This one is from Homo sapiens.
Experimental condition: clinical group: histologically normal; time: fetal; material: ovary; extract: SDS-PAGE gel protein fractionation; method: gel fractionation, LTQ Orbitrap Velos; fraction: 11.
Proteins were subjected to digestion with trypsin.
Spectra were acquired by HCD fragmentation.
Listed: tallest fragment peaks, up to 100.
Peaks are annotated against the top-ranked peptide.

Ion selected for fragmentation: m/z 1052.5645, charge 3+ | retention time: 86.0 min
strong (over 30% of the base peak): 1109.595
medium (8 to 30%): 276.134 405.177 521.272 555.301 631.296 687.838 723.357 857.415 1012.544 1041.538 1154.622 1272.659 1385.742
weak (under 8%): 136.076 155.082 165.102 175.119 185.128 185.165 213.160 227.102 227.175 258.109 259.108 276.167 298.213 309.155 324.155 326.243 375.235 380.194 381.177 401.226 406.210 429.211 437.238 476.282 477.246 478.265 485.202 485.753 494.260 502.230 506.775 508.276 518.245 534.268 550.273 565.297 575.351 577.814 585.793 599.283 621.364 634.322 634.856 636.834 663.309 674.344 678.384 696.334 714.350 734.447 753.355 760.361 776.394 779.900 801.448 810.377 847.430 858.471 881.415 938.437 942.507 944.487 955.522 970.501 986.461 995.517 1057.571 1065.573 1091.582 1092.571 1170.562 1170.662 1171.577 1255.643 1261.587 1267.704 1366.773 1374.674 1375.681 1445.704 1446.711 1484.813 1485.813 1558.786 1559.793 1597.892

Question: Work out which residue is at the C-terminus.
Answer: That is arginine (R).

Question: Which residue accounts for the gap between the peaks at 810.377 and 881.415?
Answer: Gap 71.038: alanine (A), residue mass 71.037.

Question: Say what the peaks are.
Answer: 175.12 (y1 +R); 276.17 (y2 +T); 375.24 (y3 +V); 476.28 (y4 +T); 575.35 (y5 +V); 801.45 (y7 +PE); 401.23 (y7^2); 858.47 (y8 +G); 955.52 (y9 +P); 478.27 (y9^2); 1012.54 (y10 +G); 506.78 (y10^2); 1109.60 (y11 +P); 555.30 (y11^2); 1272.66 (y12 +Y); 636.83 (y12^2); 1385.74 (y13 +L); 1484.81 (y14 +V); 1597.89 (y15 +L); 276.13 (b2 +FQ); 405.18 (b3 +E); 502.23 (b4 +P); 599.28 (b5 +P); 696.33 (b6 +P); 753.36 (b7 +G); 810.38 (b8 +G); 881.42 (b9 +A); 938.44 (b10 +G); 1261.59 (b13 +PPE); 1374.67 (b14 +L); 1445.70 (b15 +A); 1558.79 (b16 +L); 995.52 (y10-NH3); 1091.58 (y11-H2O); 1092.57 (y11-NH3); 1255.64 (y12-NH3); 259.11 (b2-NH3); 485.20 (b4-NH3); 155.08 (internal PG); 185.13 (internal LA); 185.17 (internal LV-CO); 213.16 (internal LV); 227.10 (internal EP); 227.18 (internal LL); 258.11 (internal QE); 298.21 (internal LAL); 309.16 (internal PPGG); 324.16 (internal EPP); 326.24 (internal LLV); 380.19 (internal PPGGA); 381.18 (internal GPPE); 406.21 (internal PPPGG); 437.24 (internal PPEL); 477.25 (internal PPPGGA); 508.28 (internal PPELA); 621.36 (internal PPELAL); 136.08 (imm. Y); 1375.68 (b14 isotope); 1446.71 (b15 isotope); 1485.81 (y14 isotope); 1559.79 (b16 isotope)

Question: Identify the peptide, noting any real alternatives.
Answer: FQEPPPGGAGPPELALLVLYPGPGPEVTVTR [0.99]

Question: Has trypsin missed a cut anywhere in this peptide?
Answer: It has none.

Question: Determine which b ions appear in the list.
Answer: b2, b3, b4, b5, b6, b7, b8, b9, b10, b13, b14, b15 and b16.

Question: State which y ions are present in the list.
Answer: y1, y2, y3, y4, y5, y7, y8, y9, y10, y11, y12, y13, y14 and y15.

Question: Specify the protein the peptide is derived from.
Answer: Muellerian-inhibiting factor (AMH, P03971), residues 148 to 178.